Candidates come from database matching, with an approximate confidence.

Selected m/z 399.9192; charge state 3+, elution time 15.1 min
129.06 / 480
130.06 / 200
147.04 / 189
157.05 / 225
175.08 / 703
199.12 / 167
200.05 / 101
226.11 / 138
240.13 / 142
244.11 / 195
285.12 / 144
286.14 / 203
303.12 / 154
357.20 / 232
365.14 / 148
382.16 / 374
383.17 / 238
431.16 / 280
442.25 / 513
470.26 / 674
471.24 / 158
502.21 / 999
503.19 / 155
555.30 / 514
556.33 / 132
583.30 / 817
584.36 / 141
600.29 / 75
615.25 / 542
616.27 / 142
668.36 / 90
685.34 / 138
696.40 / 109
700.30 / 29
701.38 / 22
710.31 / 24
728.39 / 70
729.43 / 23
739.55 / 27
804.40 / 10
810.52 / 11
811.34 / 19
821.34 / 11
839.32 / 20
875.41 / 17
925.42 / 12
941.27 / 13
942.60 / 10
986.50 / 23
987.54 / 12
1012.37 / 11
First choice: RVTILIAQQR (prob. 0.99)
PTMs: none; Formula: C52H96N18O14; Calculated mass: 1196.7353 Da; Intensity explained: 70%; Cleavages seen: 8 of 9; Protein's organism: Xenopus laevis; Measured neutral mass: 1196.736 Da; Stretches of unproven order: R1-V2
Peak annotations: a1 = 129.06; y1-H2O = 157.05; y1 = 175.08; y2-H2O = 285.12; y2-NH3 = 286.14; y2 = 303.12; b3 = 357.20; y6++ = 365.14; y3 = 431.16; a4 = 442.25; b4 = 470.26; b4 iso1 = 471.24; y4 = 502.21; y4 iso1 = 503.19; b5 = 583.30; b5 iso1 = 584.36; y5 = 615.25; y5 iso1 = 616.27; b6 = 696.40; y6 = 728.39; y6 iso1 = 729.43; y8 = 942.60

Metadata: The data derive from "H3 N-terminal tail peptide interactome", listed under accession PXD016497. Species of origin: Xenopus laevis. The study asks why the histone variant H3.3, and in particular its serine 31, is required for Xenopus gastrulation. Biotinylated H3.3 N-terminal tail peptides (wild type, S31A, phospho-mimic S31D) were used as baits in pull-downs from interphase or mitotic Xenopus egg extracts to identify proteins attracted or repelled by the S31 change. Experimental condition: material: egg extract; extract: biotinylated H3.3 N-terminal tail peptide pull-down, streptavidin beads. Enzyme used for proteolysis: trypsin. Fragment spectra were generated by HCD and measured on Orbitrap Fusion. The fragment scans are low resolution (about ±0.5 m/z).